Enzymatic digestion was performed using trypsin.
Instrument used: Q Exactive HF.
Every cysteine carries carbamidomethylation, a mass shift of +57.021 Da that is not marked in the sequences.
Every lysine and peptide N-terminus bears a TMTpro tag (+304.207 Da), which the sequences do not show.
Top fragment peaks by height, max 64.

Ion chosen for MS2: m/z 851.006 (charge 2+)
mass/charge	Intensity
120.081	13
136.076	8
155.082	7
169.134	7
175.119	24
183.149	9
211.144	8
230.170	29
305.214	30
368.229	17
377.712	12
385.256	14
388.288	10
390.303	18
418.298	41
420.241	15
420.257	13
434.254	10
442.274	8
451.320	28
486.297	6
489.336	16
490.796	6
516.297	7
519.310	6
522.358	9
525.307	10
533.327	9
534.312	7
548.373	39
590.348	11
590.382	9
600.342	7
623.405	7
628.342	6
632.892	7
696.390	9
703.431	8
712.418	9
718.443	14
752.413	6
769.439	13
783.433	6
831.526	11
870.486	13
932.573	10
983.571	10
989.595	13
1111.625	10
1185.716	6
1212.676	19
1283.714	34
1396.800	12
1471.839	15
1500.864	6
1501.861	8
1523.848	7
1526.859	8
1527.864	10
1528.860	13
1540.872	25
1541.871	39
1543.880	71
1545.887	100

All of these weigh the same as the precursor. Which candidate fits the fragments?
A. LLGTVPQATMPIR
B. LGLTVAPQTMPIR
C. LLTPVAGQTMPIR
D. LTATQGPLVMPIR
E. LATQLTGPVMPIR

LATQLTGPVMPIR, choice E. Ion matches (b and y): 6 for A, 6 for B, 6 for C, 8 for D and 18 for E.

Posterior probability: 99%
Labelled peaks: 418.298: b1 | 1283.714: y12 | 305.214: cleaved tag | 175.119: y1 | 1212.676: y11 | 390.303: a1 | 368.229: y3-NH3 | 489.336: b2 | 718.443: b4 | 385.256: y3 | 870.486: y8 | 769.439: y7 | 989.595: b7 | 831.526: b5 | 1111.625: y10 | 983.571: y9 | 932.573: b6 | 712.418: y6 | 590.382: b3 | 516.297: y4 | 752.413: y7-NH3 | 1185.716: b9